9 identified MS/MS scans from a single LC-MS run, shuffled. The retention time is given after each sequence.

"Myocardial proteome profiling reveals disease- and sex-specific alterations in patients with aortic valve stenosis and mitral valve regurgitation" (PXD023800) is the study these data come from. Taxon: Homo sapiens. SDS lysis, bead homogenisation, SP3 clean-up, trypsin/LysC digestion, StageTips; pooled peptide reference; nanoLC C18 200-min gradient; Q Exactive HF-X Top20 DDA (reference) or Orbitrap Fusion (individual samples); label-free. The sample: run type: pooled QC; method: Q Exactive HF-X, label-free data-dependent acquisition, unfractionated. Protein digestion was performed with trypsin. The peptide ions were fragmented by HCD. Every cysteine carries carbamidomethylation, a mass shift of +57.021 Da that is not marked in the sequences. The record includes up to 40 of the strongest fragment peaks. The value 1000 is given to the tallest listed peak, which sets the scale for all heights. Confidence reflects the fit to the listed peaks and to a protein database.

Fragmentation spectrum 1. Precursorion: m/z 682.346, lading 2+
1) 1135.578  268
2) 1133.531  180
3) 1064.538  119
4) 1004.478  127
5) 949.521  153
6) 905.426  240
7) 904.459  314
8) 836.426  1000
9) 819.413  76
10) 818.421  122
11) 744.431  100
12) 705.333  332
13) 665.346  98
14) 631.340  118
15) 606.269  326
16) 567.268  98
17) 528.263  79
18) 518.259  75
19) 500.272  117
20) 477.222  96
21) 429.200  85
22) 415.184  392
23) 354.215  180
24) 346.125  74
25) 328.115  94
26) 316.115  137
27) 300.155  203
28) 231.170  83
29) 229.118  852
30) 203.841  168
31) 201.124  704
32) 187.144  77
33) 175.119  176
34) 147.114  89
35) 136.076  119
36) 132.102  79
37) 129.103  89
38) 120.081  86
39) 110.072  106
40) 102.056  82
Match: VEADIPGHGQEVL, almost certain
Peak annotations: 132.102 y1, 231.170 y2, 836.426 y8, 949.521 y9, 1064.538 y10, 1135.578 y11, 229.118 b2, 300.155 b3, 415.184 b4, 528.263 b5, 819.413 b8, 1004.478 b10, 1133.531 b11, 567.268 b11^2+, 818.421 y8-18, 201.124 a2, 500.272 a5, 316.115 int. EAD, 429.200 int. EADI, 477.222 int. PGHGQ, 606.269 int. PGHGQE, 102.056 Imm-E, 110.072 Imm-H
RT: 111.9 min

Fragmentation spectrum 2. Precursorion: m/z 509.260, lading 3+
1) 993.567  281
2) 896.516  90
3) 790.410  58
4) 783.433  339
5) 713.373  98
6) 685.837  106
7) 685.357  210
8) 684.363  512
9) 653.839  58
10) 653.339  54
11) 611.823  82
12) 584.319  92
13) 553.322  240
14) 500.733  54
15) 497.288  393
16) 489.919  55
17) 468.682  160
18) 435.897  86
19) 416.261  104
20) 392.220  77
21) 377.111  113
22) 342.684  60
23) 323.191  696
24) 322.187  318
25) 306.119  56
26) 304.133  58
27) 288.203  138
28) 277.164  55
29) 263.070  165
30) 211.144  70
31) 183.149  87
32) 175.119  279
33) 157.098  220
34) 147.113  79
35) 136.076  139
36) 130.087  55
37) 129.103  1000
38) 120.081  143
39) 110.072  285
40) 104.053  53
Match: GVM(ox)DNPLVMHQLR, almost certain
Peak annotations: 175.119 y1, 288.203 y2, 416.261 y3, 553.322 y4, 277.164 y4^2+, 684.363 y5, 342.684 y5^2+, 783.433 y6, 392.220 y6^2+, 896.516 y7, 993.567 y8, 497.288 y8^2+, 611.823 y10^2+, 157.098 b2, 304.133 b3, 129.103 a2, 183.149 int. PL-28, 211.144 int. PL, 263.070 int. M(ox)D, 377.111 int. M(ox)DN, 104.053 Imm-M, 110.072 Imm-H
RT: 101.1 min

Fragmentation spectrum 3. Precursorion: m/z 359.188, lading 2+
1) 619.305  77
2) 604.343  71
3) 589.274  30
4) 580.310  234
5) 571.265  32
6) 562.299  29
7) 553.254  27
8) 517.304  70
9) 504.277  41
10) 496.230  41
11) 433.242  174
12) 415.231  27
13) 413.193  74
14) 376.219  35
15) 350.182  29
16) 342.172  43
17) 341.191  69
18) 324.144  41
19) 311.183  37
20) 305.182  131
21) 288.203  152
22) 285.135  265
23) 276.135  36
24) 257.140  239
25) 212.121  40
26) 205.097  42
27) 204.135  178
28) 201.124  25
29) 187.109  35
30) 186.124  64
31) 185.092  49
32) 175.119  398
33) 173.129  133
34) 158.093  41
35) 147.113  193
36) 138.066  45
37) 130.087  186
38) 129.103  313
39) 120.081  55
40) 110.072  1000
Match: HFGATGK, almost certain
Peak annotations: 147.113 y1, 204.135 y2, 305.182 y3, 376.219 y4, 433.242 y5, 580.310 y6, 285.135 b2, 413.193 b4, 571.265 b6, 129.103 y1-18, 130.087 y1-17, 186.124 y2-18, 187.109 y2-17, 415.231 y5-18, 562.299 y6-18, 324.144 b3-18, 496.230 b5-18, 553.254 b6-18, 257.140 a2, 350.182 precursor-18^2+, 205.097 int. FG, 276.135 int. FGA, 110.072 Imm-H, 120.081 Imm-F
RT: 16.6 min

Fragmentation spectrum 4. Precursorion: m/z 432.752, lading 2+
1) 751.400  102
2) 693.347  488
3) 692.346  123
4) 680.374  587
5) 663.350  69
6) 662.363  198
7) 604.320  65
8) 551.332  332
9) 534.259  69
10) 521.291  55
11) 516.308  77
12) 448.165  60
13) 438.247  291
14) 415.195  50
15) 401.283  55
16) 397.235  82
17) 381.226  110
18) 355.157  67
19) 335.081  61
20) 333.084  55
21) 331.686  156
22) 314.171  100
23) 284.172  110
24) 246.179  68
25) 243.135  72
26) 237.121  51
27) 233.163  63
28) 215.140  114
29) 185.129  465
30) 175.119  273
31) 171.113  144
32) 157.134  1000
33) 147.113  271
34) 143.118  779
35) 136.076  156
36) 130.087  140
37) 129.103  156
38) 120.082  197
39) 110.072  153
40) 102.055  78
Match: ALELGPHK, almost certain
Peak annotations: 147.113 y1, 284.172 y2, 381.226 y3, 438.247 y4, 551.332 y5, 680.374 y6, 397.235 y7^2+, 185.129 b2, 314.171 b3, 129.103 y1-18, 130.087 y1-17, 662.363 y6-18, 663.350 y6-17, 331.686 y6-18^2+, 157.134 a2, 143.118 int. LG-28, 171.113 int. LG, 215.140 int. LE-28, 243.135 int. LE, 102.055 Imm-E, 110.072 Imm-H
RT: 77.2 min

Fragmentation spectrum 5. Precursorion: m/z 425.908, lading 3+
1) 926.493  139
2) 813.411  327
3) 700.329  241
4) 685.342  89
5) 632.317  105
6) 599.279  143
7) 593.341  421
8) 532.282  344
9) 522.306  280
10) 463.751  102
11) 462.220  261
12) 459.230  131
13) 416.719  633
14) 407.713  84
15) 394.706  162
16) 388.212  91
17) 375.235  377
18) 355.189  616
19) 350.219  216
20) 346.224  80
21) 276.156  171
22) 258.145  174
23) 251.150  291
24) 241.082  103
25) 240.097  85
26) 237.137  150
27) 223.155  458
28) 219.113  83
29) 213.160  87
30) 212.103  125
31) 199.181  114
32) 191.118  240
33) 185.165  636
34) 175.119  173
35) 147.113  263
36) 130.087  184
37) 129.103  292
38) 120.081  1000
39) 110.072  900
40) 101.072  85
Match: LVHIITHGEEK, almost certain
Peak annotations: 147.113 y1, 276.156 y2, 462.220 y4, 599.279 y5, 700.329 y6, 813.411 y7, 926.493 y8, 463.751 y8^2+, 532.282 y9^2+, 355.189 y9^3+, 388.212 y10^3+, 213.160 b2, 350.219 b3, 129.103 y1-18, 130.087 y1-17, 258.145 y2-18, 185.165 a2, 223.155 int. HI-28, 237.137 int. VH, 251.150 int. HI, 110.072 Imm-H
RT: 55.5 min

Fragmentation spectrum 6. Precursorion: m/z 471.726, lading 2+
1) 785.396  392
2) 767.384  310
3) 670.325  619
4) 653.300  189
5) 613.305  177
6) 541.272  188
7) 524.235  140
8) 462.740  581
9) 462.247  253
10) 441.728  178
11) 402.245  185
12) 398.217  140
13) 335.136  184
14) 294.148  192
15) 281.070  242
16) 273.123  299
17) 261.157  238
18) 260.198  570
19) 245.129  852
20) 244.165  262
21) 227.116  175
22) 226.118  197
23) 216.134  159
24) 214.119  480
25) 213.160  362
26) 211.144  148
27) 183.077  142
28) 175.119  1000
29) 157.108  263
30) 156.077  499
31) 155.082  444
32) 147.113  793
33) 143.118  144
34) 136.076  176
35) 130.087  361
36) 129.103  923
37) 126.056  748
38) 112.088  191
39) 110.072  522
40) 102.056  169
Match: (fo)-PFGNTHNK, highly likely
Peak annotations: 147.113 y1, 261.157 y2, 398.217 y3, 613.305 y5, 670.325 y6, 126.056 b1, 273.123 b2, 129.103 y1-18, 130.087 y1-17, 653.300 y6-17, 245.129 a2, 110.072 Imm-H
RT: 22.1 min

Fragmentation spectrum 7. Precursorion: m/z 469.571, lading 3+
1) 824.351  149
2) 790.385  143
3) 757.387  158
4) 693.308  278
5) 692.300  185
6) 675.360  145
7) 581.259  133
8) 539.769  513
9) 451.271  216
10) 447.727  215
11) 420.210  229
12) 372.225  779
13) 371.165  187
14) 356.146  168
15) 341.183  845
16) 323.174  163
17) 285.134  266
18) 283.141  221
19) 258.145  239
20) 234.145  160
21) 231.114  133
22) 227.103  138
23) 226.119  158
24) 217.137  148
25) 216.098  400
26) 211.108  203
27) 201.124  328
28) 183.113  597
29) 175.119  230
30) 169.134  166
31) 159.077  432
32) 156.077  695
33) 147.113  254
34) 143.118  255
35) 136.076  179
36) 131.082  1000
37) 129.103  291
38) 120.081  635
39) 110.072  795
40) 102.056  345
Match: SAGLPSHSSVISQH, almost certain
Peak annotations: 156.077 y1, 371.165 y3, 757.387 y7, 447.727 y8^2+, 539.769 y10^2+, 159.077 b2, 216.098 b3, 131.082 a2, 110.072 Imm-H
RT: 44.5 min

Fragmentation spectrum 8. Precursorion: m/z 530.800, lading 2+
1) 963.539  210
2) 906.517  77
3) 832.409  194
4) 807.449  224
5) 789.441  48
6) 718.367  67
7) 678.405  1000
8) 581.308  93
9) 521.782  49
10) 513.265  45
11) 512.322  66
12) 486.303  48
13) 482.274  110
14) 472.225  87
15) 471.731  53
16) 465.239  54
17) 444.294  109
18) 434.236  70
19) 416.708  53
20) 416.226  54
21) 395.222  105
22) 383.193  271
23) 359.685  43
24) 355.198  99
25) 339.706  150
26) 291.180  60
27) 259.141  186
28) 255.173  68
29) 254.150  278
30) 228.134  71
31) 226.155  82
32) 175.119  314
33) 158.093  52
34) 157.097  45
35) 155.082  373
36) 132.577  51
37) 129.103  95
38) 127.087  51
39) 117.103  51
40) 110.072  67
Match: PGVEPHGVLR, almost certain
Peak annotations: 175.119 y1, 444.294 y4, 291.180 y5^2+, 678.405 y6, 339.706 y6^2+, 807.449 y7, 906.517 y8, 963.539 y9, 482.274 y9^2+, 155.082 b2, 254.150 b3, 383.193 b4, 158.093 y1-17, 789.441 y7-18, 395.222 y7-18^2+, 127.087 a2, 226.155 a3, 355.198 a4, 129.103 int. GV-28, 157.097 int. GV, 110.072 Imm-H
RT: 58.5 min

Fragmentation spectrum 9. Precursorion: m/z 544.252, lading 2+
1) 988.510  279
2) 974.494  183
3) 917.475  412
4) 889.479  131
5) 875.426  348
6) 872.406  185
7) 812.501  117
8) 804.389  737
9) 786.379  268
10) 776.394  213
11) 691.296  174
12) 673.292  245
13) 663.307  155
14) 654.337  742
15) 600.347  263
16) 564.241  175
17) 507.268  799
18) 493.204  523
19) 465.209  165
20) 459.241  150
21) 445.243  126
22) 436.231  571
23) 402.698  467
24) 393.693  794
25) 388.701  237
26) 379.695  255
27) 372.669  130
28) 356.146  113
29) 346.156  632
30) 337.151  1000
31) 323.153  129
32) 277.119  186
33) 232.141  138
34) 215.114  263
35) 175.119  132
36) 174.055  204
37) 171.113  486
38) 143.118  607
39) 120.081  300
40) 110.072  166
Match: GGTW(diox)FAGFGR, highly likely
Peak annotations: 175.119 y1, 232.141 y2, 436.231 y4, 507.268 y5, 654.337 y6, 872.406 y7, 215.114 y2-17, 120.081 Imm-F
RT: 122.1 min